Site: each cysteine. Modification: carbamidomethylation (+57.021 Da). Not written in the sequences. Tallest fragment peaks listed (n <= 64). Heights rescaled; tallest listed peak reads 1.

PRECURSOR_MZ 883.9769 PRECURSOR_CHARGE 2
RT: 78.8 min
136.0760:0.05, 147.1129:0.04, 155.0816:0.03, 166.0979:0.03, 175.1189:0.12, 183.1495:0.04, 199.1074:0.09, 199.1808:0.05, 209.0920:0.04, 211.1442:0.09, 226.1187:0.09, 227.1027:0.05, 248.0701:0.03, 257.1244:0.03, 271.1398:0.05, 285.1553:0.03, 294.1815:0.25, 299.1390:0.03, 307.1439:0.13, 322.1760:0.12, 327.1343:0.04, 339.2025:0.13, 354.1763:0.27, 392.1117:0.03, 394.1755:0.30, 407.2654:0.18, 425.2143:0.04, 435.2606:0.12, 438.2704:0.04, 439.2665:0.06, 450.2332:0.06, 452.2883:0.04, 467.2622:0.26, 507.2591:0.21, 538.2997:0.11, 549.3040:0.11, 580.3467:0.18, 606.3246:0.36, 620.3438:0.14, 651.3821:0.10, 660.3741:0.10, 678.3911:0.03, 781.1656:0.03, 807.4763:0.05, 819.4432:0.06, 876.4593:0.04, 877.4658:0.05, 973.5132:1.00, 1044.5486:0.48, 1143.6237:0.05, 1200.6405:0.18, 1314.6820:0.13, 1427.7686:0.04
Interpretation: EPLLNGVAPGAQIISCK
Match confidence: low, 50%
Close rivals: EPLLNGVAPGAQLISCK [low, 50%]
Mass alone cannot separate the I and L versions.
Precursor neutral mass: 1765.939 Da
Fragment ions (best match):
y1 147.11
int(PG) 155.08
int(PL-28) 183.15
a2 199.11
b2-18 209.09
int(PL) 211.14
int(APG) 226.12
b2 227.10
int(SC) 248.07
int(GAQ) 257.12
int(NGV) 271.14
int(LNG) 285.16
y2 307.14
b3-18 322.18
int(PGAQ) 354.18
y3 394.18
b4-18 435.26
int(PLLN) 438.27
int(PGAQI) 467.26
y4 507.26
b5-18 549.30
int(PGAQII) 580.35
b6-18 606.32
y5 620.34
y7 819.44
y8 876.46
y8+i 877.47
y9 973.51
y10 1044.55
y11 1143.62
y12 1200.64
y13 1314.68
y14 1427.77

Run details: Material from Cajanus cajan was analysed. Sample conditions: material: leaf. The enzyme used for digestion was trypsin. The mass spectrometer used for acquisition was Q Exactive HF.